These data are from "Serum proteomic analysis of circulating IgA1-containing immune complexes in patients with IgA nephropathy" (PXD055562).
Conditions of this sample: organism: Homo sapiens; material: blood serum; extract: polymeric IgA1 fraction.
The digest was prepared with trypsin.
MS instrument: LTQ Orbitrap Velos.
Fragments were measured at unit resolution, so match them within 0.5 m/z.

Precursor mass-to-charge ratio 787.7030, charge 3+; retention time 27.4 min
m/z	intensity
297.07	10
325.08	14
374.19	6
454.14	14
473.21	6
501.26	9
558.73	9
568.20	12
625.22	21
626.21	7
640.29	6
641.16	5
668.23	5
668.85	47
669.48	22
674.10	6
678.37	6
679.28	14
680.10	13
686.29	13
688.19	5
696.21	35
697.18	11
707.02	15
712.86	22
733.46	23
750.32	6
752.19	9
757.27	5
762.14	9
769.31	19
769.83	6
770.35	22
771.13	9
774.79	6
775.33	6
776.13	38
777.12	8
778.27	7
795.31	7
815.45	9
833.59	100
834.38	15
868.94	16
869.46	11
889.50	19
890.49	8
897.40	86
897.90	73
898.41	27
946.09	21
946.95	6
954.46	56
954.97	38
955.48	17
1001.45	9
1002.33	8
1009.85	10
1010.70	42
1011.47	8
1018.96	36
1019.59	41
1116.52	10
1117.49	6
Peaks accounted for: 815.45 -> y6; 1001.45 -> y8; 501.26 -> y8++; 1116.52 -> y9; 558.73 -> y9++; 640.29 -> y10++; 668.85 -> y11++; 733.46 -> y12++; 833.59 -> y14++; 868.94 -> y15++; 897.40 -> y16++; 954.46 -> y17++; 1018.96 -> y18++; 712.86 -> y19+++; 325.08 -> b3; 454.14 -> b4; 568.20 -> b5; 625.22 -> b6; 696.21 -> b7; 795.31 -> b8; 774.79 -> y13-H2O++; 678.37 -> b7-H2O; 679.28 -> b7-NH3; 297.07 -> a3; 668.23 -> a7; 626.21 -> b6 isotope; 697.18 -> b7 isotope; 1117.49 -> y9 isotope
Potential peptides:
1) [Gln->pyro-Glu]-QNVENGAVTEGYDADREEIIR, probability 99%
PTMs: cyclisation to pyroglutamate on the N-terminus | Intensity explained: 51% | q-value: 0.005 | Observed mass: 2360.087 Da